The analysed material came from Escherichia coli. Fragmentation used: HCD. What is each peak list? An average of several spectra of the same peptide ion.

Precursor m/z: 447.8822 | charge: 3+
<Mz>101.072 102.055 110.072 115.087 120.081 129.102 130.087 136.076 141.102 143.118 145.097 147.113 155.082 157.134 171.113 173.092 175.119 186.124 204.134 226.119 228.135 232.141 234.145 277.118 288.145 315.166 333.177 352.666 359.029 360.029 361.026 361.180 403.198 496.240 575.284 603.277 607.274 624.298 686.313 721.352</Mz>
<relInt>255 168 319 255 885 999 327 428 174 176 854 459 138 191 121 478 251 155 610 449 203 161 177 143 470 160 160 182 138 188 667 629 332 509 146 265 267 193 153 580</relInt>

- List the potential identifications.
  TAFETAPQYEGK
Estimated confidence: high, 99%

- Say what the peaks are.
  101.072	imm(Q)
102.055	imm(E)
120.081	imm(F)
129.102	y1-H2O
130.087	y1-NH3
136.076	imm(Y)
145.097	a2
147.113	y1
155.082	b2-H2O
173.092	b2
186.124	y2-H2O
204.134	y2
226.119	internal PQ
277.118	internal FE
315.166	y3-H2O
333.177	y3
352.666	y6-NH3++
361.180	y6++
496.240	y4
603.277	b6-H2O
607.274	y5-NH3
624.298	y5
721.352	y6

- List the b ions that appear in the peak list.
  b2.